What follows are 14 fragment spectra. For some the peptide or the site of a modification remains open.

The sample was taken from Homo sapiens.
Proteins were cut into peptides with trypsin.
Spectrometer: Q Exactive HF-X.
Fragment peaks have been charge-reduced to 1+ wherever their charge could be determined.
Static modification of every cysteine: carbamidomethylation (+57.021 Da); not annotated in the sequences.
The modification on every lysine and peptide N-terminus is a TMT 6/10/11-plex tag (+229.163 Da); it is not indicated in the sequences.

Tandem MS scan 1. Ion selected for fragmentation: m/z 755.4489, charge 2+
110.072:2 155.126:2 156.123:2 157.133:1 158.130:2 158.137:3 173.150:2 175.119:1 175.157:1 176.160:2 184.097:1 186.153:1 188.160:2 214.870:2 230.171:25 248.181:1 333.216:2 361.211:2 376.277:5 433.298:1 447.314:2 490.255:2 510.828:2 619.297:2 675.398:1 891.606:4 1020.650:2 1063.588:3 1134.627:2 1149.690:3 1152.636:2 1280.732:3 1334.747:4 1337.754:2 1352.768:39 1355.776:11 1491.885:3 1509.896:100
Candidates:
* MEESKAK | 0.90
Theoretical neutral mass: 1508.8841 Da; Order not shown by the fragments: S4-K5
Fragment ions: 376.277 [y1], 447.314 [y2], 891.606 [y4], 1020.650 [y5], 510.828 [y5++], 1149.690 [y6], 361.211 [b1], 490.255 [b2], 619.297 [b3], 1063.588 [b5], 1134.627 [b6], 333.216 [a1], 1509.896 [parent], 230.171 [intact tag]

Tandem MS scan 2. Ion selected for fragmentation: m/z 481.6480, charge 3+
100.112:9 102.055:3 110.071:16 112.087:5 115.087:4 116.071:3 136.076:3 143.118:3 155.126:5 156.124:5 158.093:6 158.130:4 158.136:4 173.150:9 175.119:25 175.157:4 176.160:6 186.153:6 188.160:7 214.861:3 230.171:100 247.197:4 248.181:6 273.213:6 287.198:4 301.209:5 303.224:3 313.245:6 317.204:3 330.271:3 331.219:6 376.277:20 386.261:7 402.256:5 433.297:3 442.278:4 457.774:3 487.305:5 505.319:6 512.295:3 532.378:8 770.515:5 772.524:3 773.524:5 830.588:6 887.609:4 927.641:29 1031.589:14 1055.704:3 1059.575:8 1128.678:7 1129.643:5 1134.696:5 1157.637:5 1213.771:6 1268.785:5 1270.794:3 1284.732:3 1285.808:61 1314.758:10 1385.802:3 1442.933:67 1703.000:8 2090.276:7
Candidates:
* TANPPKK | 0.90
Theoretical neutral mass: 1441.9225 Da; Order not shown by the fragments: P5-K6
Fragment ions: 376.277 [y1], 830.588 [y3], 927.641 [y4], 331.219 [b1], 402.256 [b2], 303.224 [a1], 1442.933 [parent], 230.171 [intact tag]

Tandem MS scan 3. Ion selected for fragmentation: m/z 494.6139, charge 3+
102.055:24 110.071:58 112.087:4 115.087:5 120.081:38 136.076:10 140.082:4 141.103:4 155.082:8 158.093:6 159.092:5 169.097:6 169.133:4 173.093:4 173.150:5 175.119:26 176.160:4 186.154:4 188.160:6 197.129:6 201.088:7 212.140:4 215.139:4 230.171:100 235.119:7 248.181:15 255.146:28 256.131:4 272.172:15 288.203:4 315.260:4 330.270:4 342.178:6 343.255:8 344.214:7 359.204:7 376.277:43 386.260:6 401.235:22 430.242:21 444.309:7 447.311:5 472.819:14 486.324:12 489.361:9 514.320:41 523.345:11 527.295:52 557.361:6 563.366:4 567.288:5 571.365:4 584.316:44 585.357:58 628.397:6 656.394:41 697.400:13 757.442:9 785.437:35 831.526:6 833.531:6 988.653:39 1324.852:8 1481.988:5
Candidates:
* NGLAAELGPASPR | 0.99
Theoretical neutral mass: 1480.8201 Da; Order not shown by the fragments: none
Fragment ions: 175.119 [y1], 272.172 [y2], 359.204 [y3], 430.242 [y4], 527.295 [y5], 584.316 [y6], 697.400 [y7], 344.214 [b1], 401.235 [b2], 514.320 [b3], 585.357 [b4], 656.394 [b5], 785.437 [b6], 158.093 [y1-NH3], 255.146 [y2-NH3], 342.178 [y3-NH3], 567.288 [y6-NH3], 486.324 [a3], 557.361 [a4], 628.397 [a5], 757.442 [a6], 141.103 [internal PA-CO], 155.082 [internal GP], 169.097 [internal PA], 173.093 [internal AE-CO], 201.088 [internal AE], 256.131 [internal PAS], 102.055 [E immonium], 112.087 [R-NH3 immonium], 230.171 [intact tag]

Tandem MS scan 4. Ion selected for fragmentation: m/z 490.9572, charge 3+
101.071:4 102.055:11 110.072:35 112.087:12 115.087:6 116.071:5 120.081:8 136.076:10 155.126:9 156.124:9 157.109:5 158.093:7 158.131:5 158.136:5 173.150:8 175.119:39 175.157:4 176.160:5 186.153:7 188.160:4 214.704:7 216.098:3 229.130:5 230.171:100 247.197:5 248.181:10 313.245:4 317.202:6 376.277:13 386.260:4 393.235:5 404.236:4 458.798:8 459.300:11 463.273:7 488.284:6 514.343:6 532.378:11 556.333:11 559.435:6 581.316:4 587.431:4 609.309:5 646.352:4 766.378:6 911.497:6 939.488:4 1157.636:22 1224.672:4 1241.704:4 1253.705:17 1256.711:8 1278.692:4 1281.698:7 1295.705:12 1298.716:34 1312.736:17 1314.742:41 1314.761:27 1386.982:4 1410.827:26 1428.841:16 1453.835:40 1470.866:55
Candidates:
* YNRFEKR | 0.90
Theoretical neutral mass: 1469.8509 Da; Order not shown by the fragments: N2-E5
Fragment ions: 175.119 [y1], 532.378 [y2], 393.235 [b1], 939.488 [b5], 157.109 [y1-H2O], 158.093 [y1-NH3], 646.352 [b3-NH3], 911.497 [a5], 1470.866 [parent], 102.055 [E immonium], 112.087 [R-NH3 immonium], 120.081 [F immonium], 136.076 [Y immonium], 230.171 [intact tag]

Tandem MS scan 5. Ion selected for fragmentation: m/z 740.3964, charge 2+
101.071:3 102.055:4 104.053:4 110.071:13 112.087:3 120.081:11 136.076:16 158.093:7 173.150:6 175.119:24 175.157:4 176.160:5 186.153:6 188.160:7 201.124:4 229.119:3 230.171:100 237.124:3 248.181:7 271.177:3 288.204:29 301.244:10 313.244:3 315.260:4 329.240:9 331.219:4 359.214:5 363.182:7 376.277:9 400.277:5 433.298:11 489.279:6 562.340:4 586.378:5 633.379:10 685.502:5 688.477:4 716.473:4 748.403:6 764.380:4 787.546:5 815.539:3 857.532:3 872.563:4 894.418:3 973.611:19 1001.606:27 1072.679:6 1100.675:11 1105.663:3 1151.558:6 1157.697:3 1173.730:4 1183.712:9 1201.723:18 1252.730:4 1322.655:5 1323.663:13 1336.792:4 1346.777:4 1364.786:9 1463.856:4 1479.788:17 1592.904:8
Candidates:
* VASVLGTMEMGR | 0.90
Theoretical neutral mass: 1478.7788 Da; Order not shown by the fragments: S3-V4, L5-T7, M8-E9, M10-G11
Fragment ions: 175.119 [y1], 363.182 [y3], 894.418 [y8], 1151.558 [y11], 329.240 [b1], 400.277 [b2], 586.378 [b4], 857.532 [b7], 158.093 [y1-NH3], 301.244 [a1], 1479.788 [parent], 102.055 [E immonium], 104.053 [M immonium], 112.087 [R-NH3 immonium], 230.171 [intact tag]

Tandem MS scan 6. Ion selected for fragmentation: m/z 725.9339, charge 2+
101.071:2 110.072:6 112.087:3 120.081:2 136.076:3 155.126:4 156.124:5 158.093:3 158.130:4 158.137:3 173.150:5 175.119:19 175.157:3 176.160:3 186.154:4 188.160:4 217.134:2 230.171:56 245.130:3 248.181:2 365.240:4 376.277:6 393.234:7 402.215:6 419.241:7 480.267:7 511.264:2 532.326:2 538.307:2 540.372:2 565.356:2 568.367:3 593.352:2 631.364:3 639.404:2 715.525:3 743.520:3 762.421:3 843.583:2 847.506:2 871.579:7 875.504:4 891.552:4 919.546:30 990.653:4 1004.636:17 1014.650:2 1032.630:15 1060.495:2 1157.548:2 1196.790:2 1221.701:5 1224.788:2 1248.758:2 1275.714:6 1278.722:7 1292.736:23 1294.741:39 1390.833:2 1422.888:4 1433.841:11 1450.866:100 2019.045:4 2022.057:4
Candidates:
* SKMNIPFR | 0.90
Theoretical neutral mass: 1449.8532 Da; Order not shown by the fragments: S1-N4, P6-F7
Fragment ions: 175.119 [y1], 419.241 [y3], 532.326 [y4], 919.546 [b4], 1032.630 [b5], 158.093 [y1-NH3], 402.215 [y3-NH3], 891.552 [a4], 1004.636 [a5], 1450.866 [parent], 112.087 [R-NH3 immonium], 120.081 [F immonium], 230.171 [intact tag]

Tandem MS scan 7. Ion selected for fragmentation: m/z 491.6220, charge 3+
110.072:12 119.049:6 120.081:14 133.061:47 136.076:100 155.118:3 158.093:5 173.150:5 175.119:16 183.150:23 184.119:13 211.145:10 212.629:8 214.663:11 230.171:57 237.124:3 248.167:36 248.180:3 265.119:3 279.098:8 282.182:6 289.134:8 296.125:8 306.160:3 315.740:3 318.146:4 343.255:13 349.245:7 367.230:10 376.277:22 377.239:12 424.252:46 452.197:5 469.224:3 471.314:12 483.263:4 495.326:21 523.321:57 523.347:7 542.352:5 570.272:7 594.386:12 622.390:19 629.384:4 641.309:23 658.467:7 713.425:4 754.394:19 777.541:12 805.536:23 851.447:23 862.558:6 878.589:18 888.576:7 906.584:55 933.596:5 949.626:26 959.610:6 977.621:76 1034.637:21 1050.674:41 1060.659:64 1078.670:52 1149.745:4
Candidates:
* KAFTATVYN | 0.99
Theoretical neutral mass: 1471.8441 Da; Order not shown by the fragments: K1-A2
Fragment ions: 133.061 [y1], 296.125 [y2], 658.467 [b2], 805.536 [b3], 906.584 [b4], 977.621 [b5], 1078.670 [b6], 279.098 [y2-NH3], 888.576 [b4-H2O], 959.610 [b5-H2O], 1060.659 [b6-H2O], 777.541 [a3], 878.589 [a4], 949.626 [a5], 1050.674 [a6], 120.081 [F immonium], 136.076 [Y immonium], 230.171 [intact tag]

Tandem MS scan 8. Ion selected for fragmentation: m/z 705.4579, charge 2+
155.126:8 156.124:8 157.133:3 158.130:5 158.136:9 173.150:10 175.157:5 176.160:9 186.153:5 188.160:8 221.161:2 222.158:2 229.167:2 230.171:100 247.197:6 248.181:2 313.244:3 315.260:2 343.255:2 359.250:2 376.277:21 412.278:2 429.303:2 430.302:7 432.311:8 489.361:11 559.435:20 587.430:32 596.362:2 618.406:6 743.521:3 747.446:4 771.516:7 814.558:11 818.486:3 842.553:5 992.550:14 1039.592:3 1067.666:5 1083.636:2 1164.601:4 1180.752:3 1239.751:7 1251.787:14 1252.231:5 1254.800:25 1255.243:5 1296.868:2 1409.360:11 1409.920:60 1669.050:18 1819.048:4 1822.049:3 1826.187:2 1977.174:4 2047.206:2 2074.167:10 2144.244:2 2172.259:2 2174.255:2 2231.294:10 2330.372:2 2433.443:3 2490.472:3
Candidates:
* LGGKGYK | 0.75
Fragment ions: 376.277 [y1], 596.362 [y3], 1067.666 [y6], 343.255 [b1], 814.558 [b4], 359.250 [y1-NH3], 315.260 [a1], 429.303 [a3], 1409.920 [parent], 230.171 [intact tag]

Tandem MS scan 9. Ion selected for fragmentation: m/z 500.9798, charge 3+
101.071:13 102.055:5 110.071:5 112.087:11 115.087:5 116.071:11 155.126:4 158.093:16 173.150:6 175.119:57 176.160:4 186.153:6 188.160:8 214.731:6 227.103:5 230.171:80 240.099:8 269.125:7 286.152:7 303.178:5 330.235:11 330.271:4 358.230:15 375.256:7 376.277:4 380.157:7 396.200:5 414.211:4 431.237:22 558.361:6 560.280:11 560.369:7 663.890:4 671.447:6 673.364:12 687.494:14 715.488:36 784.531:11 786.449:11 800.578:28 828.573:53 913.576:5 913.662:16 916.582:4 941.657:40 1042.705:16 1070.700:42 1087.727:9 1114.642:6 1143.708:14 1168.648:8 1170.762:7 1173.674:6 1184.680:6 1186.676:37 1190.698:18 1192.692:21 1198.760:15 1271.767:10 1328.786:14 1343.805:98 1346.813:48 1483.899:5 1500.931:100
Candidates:
* QKLLEQQR | 0.99
Theoretical neutral mass: 1499.9190 Da; Order not shown by the fragments: none
Fragment ions: 175.119 [y1], 303.178 [y2], 431.237 [y3], 560.280 [y4], 673.364 [y5], 786.449 [y6], 1143.708 [y7], 358.230 [b1], 715.488 [b2], 828.573 [b3], 941.657 [b4], 1070.700 [b5], 1198.760 [b6], 158.093 [y1-NH3], 286.152 [y2-NH3], 414.211 [y3-NH3], 330.235 [a1], 687.494 [a2], 800.578 [a3], 913.662 [a4], 1042.705 [a5], 1170.762 [a6], 1500.931 [parent], 101.071 [Q immonium], 102.055 [E immonium], 112.087 [R-NH3 immonium], 230.171 [intact tag]

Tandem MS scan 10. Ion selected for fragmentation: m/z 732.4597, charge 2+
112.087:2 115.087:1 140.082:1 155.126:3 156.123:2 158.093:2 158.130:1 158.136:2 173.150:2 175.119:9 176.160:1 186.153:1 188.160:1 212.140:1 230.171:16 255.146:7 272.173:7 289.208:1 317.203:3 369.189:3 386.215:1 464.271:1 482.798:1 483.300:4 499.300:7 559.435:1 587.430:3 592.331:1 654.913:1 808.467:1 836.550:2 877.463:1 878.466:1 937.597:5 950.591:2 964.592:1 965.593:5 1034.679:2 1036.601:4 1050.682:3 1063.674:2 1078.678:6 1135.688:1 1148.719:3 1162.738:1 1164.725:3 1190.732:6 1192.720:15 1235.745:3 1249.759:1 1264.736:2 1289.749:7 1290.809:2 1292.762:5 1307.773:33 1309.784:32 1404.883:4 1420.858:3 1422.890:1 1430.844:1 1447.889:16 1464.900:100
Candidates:
* SFQKIQVR | 0.90
Theoretical neutral mass: 1462.9026 Da; Order not shown by the fragments: K4-Q6
Fragment ions: 175.119 [y1], 317.203 [b1], 464.271 [b2], 592.331 [b3], 1190.732 [b6], 158.093 [y1-NH3], 289.208 [a1], 1162.738 [a6], 112.087 [R-NH3 immonium], 230.171 [intact tag]

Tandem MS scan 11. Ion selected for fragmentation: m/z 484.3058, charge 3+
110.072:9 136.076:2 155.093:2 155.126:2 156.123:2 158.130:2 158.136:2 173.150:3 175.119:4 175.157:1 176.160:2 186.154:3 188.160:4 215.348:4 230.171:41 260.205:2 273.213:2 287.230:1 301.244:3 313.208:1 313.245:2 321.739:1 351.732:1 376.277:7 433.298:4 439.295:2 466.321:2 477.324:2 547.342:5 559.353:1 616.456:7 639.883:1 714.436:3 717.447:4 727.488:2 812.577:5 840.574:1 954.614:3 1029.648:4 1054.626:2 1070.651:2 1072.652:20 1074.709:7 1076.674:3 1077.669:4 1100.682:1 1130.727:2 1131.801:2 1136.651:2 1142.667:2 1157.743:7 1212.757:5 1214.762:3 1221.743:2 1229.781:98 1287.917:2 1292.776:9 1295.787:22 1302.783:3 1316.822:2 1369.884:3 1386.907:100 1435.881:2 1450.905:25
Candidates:
* M[Oxidation]KGLNGK | 0.90
Theoretical neutral mass: 1449.8946 Da; Order not shown by the fragments: G3-L4
Fragment ions: 376.277 [y1], 433.298 [y2], 547.342 [y3], 717.447 [y5], 1074.709 [y6], 727.488 [b3-CH4SO], 840.574 [b4-CH4SO], 954.614 [b5-CH4SO], 1450.905 [parent], 230.171 [intact tag]

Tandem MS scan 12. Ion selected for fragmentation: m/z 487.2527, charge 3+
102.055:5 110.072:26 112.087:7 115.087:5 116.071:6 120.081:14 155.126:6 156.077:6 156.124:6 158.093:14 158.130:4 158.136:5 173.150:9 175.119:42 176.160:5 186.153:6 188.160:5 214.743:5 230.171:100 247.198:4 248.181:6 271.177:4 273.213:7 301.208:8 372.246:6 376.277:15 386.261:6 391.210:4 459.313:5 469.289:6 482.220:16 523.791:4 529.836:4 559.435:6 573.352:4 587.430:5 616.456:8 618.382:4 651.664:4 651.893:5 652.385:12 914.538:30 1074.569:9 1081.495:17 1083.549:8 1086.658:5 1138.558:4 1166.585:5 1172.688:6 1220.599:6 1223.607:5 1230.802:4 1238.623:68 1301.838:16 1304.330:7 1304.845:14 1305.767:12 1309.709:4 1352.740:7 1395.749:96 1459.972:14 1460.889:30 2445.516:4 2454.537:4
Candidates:
* M[Oxidation]KEDCFR | 0.90
Theoretical neutral mass: 1458.7365 Da; Order not shown by the fragments: K2-D4
Fragment ions: 175.119 [y1], 482.220 [y3], 1083.549 [y6], 1138.558 [b5], 158.093 [y1-NH3], 914.538 [b4-CH4SO], 1074.569 [b5-CH4SO], 102.055 [E immonium], 112.087 [R-NH3 immonium], 120.081 [F immonium], 230.171 [intact tag]

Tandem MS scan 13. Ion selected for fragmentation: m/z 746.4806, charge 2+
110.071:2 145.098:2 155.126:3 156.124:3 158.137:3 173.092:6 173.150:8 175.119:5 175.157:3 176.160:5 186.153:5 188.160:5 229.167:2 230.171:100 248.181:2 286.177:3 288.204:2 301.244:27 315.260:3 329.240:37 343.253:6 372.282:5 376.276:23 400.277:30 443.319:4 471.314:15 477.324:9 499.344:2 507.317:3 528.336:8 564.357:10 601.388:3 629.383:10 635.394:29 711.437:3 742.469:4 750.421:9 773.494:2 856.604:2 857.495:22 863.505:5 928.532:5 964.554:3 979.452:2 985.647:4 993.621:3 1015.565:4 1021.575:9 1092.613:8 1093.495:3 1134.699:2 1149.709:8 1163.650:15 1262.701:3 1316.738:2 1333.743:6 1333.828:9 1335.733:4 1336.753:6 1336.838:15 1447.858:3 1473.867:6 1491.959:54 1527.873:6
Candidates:
* LGVKEMK | 0.90
Theoretical neutral mass: 1490.9463 Da; Order not shown by the fragments: none
Fragment ions: 376.276 [y1], 507.317 [y2], 993.621 [y4], 1149.709 [y6], 343.253 [b1], 400.277 [b2], 499.344 [b3], 856.604 [b4], 985.647 [b5], 315.260 [a1], 372.282 [a2], 1491.959 [parent], 230.171 [intact tag]

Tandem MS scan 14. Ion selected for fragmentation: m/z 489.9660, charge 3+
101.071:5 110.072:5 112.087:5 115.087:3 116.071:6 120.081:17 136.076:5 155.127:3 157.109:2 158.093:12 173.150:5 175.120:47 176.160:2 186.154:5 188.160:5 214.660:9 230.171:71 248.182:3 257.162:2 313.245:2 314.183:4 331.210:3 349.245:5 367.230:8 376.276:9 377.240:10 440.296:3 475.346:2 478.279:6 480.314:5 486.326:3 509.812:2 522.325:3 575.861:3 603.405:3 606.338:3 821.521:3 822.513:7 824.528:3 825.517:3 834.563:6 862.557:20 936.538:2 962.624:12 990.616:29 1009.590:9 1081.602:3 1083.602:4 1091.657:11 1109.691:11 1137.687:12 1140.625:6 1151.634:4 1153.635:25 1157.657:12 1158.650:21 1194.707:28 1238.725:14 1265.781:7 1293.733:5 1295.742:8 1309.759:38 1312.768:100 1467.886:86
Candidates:
* FQKQFGVR | 0.99
Theoretical neutral mass: 1466.8764 Da; Order not shown by the fragments: Q2-K3
Fragment ions: 175.120 [y1], 331.210 [y3], 478.279 [y4], 606.338 [y5], 1091.657 [y7], 377.240 [b1], 862.557 [b3], 990.616 [b4], 1137.687 [b5], 1194.707 [b6], 157.109 [y1-H2O], 158.093 [y1-NH3], 257.162 [y2-NH3], 314.183 [y3-NH3], 349.245 [a1], 834.563 [a3], 962.624 [a4], 1109.691 [a5], 1467.886 [parent], 101.071 [Q immonium], 112.087 [R-NH3 immonium], 120.081 [F immonium], 230.171 [intact tag]